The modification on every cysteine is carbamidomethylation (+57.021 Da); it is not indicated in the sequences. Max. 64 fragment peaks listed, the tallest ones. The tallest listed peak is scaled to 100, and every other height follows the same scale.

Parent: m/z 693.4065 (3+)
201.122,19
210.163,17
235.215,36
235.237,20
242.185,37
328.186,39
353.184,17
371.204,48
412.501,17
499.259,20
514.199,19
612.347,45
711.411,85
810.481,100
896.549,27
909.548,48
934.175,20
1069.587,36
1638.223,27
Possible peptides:
#1 LKVLDVLDLCVVVLQSHK | 99%
Modifications: only the fixed ones | Formula: C94H164N24O26S | Precursor mass error: +0.4 ppm | Matched intensity: 74% | Bond coverage: 9 of 17 | Source protein: TELO2-interacting protein 1 homolog (TTI1, O43156) | Species: Homo sapiens | Neutral mass: 2077.198 Da
Assigned peaks:
m/z 371.204: y(3)
m/z 499.259: y(4)
m/z 612.347: y(5)
m/z 711.411: y(6)
m/z 810.481: y(7)
m/z 909.548: y(8)
m/z 1069.587: y(9)
m/z 242.185: b(2)
m/z 896.549: b(8)
m/z 353.184: y(3)-H2O
m/z 328.186: int. VLD

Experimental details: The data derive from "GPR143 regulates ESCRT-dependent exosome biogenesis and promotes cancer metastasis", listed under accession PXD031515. Material from Homo sapiens was analysed. Spectra from Q Exactive.